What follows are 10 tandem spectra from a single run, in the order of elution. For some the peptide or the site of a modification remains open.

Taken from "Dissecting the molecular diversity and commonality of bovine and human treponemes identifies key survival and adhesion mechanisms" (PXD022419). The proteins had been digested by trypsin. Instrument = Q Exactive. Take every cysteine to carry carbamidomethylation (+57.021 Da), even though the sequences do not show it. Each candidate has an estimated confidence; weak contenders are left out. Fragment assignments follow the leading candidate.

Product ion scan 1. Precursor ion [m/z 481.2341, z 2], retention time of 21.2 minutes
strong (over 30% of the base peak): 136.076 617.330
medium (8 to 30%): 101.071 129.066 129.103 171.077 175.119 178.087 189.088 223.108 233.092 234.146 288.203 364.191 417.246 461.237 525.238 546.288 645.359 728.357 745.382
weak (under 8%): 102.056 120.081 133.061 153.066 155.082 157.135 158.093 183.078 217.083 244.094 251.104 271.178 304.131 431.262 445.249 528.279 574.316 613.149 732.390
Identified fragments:
- 175.119: y1
- 288.203: y2
- 417.246: y3
- 546.288: y4
- 617.330: y5
- 745.382: y6
- 217.083: b2
- 158.093: y1-NH3
- 271.178: y2-NH3
- 528.279: y4-H2O
- 728.357: y6-NH3
- 364.191: y6-H2O++
- 189.088: a2
- 101.071: imm Q
- 102.056: imm E
Top candidate: TDQAEELR, probability 99%
Modifications: none | Calculated monoisotopic mass: 960.4512 Da | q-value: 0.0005

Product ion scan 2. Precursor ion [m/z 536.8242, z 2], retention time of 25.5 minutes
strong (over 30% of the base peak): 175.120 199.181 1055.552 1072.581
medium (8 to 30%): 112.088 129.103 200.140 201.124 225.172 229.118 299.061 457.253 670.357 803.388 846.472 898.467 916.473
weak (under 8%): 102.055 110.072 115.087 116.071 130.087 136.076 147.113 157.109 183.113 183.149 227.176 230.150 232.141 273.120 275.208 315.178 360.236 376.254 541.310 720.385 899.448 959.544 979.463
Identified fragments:
- 147.113: y1
- 275.208: y2
- 376.254: y3
- 846.472: y8
- 227.176: b2
- 129.103: y1-H2O
- 130.087: y1-NH3
- 199.181: a2
- 102.055: imm E
Top candidate: LLGNGELTKK, probability 99%
Modifications: none | Calculated monoisotopic mass: 1071.6288 Da | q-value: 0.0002
Probably mixed in: RLAAEELDR/2 at m/z 536.79, with y1 175.120, b5 541.310, b6 670.357, y7 803.388, b8 898.467, y8 916.473

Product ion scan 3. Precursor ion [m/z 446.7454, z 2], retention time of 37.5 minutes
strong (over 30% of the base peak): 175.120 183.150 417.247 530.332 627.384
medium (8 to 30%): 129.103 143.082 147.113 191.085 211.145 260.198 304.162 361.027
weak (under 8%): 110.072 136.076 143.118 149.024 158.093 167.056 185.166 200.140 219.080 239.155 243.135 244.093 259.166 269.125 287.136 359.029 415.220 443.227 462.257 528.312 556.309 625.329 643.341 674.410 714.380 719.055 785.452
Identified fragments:
- 147.113: y1
- 260.198: y2
- 462.257: y4
- 674.410: y6
- 219.080: b2
- 129.103: y1-H2O
- 191.085: a2
Top candidate: SMVISDIK, probability 90%
Modifications: none | Calculated monoisotopic mass: 891.4736 Da | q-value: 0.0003
Probably mixed in: AKADGLSAPLIER/3 at m/z 447.59, with y1 175.120, b2 200.140, y2 304.162, y3 417.247, b5 443.227, y4 530.332, b6 556.309, y5 627.384, b7 643.341, b8 714.380, y7 785.452

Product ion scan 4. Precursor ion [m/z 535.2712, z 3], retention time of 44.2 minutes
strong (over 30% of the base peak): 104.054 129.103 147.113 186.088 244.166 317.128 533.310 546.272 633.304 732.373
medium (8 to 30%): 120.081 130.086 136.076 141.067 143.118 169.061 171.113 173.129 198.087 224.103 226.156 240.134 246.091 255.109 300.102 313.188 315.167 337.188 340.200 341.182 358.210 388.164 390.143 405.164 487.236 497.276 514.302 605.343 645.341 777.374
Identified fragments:
- 147.113: y1
- 244.166: y2
- 358.210: y3
- 546.272: y5
- 633.304: y6
- 732.373: y7
- 186.088: b2
- 317.128: b3
- 388.164: b4
- 487.236: b5
- 129.103: y1-H2O
- 130.086: y1-NH3
- 226.156: y2-H2O
- 340.200: y3-H2O
- 341.182: y3-NH3
- 169.061: b2-NH3
- 300.102: b3-NH3
- 143.118: internal AV-CO
- 171.113: internal AV
- 246.091: internal NM
- 315.167: internal VGGT
- 390.143: internal SGMN
- 104.054: imm M
Top candidate: ANMAVGGTGIVSGMNPK, probability 99%
Modifications: none | Calculated monoisotopic mass: 1602.7858 Da | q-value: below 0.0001

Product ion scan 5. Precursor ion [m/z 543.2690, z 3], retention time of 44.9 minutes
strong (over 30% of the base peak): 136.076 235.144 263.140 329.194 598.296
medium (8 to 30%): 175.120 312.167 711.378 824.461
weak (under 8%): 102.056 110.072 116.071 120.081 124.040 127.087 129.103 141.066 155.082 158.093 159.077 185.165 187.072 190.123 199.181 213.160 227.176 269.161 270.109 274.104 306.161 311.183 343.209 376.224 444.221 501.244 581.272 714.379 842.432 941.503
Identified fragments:
- 175.120: y1
- 306.161: y2
- 714.379: y6
- 842.432: y7
- 941.503: y8
- 187.072: b2
- 158.093: y1-NH3
- 598.296: y11-NH3++
- 159.077: a2
- 274.104: internal TGD
- 102.056: imm E
- 110.072: imm H
Top candidate: GEAGTGDVVQAVTHMR, probability 90%
Modifications: none | Calculated monoisotopic mass: 1626.7784 Da | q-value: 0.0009
Probably mixed in: YVILPGDPGR/2 at m/z 543.80, with b2 263.140, y3 329.194, b3 376.224, y4 444.221, y5 501.244, y7 711.378, y8 824.461

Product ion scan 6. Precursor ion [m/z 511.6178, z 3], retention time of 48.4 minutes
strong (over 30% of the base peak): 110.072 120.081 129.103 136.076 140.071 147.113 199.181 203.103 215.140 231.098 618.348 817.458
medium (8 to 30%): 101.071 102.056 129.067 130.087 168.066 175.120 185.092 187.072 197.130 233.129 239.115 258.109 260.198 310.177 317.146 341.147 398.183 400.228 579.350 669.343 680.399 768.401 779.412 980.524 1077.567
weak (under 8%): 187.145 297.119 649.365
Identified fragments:
- 147.113: y1
- 260.198: y2
- 618.348: y6
- 129.103: y1-H2O
- 130.087: y1-NH3
- 199.181: a2
- 258.109: internal GEA
- 101.071: imm Q
- 102.056: imm E
- 120.081: imm F
Top candidate: LIEQGGAFVGEATIK, probability 60%; else other, probability 40%
Probably mixed in: TEILPYHTLGVYK/3 at m/z 511.95, with b2 231.098, y2 310.177, y5 579.350, y6 680.399, y7 817.458, y8 980.524, y9 1077.567

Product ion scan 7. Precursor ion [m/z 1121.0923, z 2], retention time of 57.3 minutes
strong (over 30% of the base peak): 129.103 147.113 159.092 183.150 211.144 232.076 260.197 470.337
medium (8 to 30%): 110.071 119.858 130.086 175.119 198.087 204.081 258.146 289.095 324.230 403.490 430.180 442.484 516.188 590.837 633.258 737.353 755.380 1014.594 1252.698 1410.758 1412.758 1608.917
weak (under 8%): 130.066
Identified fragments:
- 147.113: y1
- 260.197: y2
- 470.337: y4
- 1014.594: y9
- 1252.698: y11
- 1410.758: y13
- 1608.917: y15
- 232.076: b2
- 289.095: b3
- 633.258: b7
- 129.103: y1-H2O
- 130.086: y1-NH3
- 516.188: b6-H2O
- 204.081: a2
- 183.150: internal PI-CO
- 211.144: internal PI
- 258.146: internal TGV
- 324.230: internal PIL
- 110.071: imm H
- 159.092: imm W
Top candidate: ACGSTGVVVSAHTSLGTWPILK, probability 90%
Modifications: only the fixed ones | Calculated monoisotopic mass: 2240.1623 Da | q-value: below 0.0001

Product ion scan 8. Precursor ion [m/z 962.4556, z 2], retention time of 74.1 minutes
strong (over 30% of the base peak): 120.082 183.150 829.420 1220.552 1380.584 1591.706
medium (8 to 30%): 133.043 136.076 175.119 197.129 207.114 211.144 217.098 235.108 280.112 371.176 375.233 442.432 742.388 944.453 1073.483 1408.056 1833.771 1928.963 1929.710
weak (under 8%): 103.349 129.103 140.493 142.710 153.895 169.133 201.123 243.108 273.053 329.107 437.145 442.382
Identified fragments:
- 175.119: y1
- 375.233: y3
- 742.388: y6
- 829.420: y7
- 944.453: y8
- 1073.483: y9
- 1220.552: y10
- 1380.584: y11
- 235.108: b2
- 217.098: b2-H2O
- 207.114: a2
- 169.133: internal VP-CO
- 183.150: internal PI-CO
- 197.129: internal VP
- 201.123: internal IS
- 211.144: internal PI
- 371.176: internal PIC
- 437.145: internal CFE
- 120.082: imm F
- 133.043: imm C(cam)
- 136.076: imm Y
Top candidate: FSVPICFEDSFGYISR, probability 99%
Modifications: only the fixed ones | Calculated monoisotopic mass: 1922.8873 Da | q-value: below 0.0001

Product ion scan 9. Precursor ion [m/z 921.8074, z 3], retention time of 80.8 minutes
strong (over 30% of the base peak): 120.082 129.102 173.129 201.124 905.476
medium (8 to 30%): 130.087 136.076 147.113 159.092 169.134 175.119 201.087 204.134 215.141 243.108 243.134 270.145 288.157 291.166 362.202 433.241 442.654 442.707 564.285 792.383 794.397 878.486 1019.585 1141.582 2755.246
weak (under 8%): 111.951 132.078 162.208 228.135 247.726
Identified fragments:
- 147.113: y1
- 204.134: y2
- 291.166: y3
- 362.202: y4
- 433.241: y5
- 564.285: y6
- 792.383: y8
- 905.476: y9
- 201.124: b2
- 288.157: b3
- 129.102: y1-H2O
- 130.087: y1-NH3
- 270.145: b3-H2O
- 173.129: a2
- 228.135: internal LN
- 243.108: internal NQ
- 120.082: imm F
Top candidate: SISLNGFAGNKDDALNQIIDLMAASGK, probability 90%
Modifications: none | Calculated monoisotopic mass: 2762.3909 Da | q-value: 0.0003

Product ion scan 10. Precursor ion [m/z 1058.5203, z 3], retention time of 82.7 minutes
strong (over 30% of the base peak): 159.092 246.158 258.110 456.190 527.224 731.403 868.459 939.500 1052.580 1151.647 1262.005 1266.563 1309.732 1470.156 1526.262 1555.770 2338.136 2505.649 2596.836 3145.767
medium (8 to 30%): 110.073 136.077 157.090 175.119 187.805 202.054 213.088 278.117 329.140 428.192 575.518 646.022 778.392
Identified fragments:
- 175.119: y1
- 246.158: y2
- 731.403: y7
- 868.459: y8
- 939.500: y9
- 1052.580: y10
- 1151.647: y11
- 1309.732: y13
- 1555.770: y15
- 778.392: y15++
- 213.088: b2-NH3
- 456.190: b4-NH3
- 527.224: b5-NH3
- 258.110: internal QE
- 110.073: imm H
- 159.092: imm W
Top candidate: QTGWAM[Oxidation]LASNSVQEVMDSAVIAHAATLEAR, probability 90%
Modifications: oxidation on M6 | Calculated monoisotopic mass: 3172.5281 Da | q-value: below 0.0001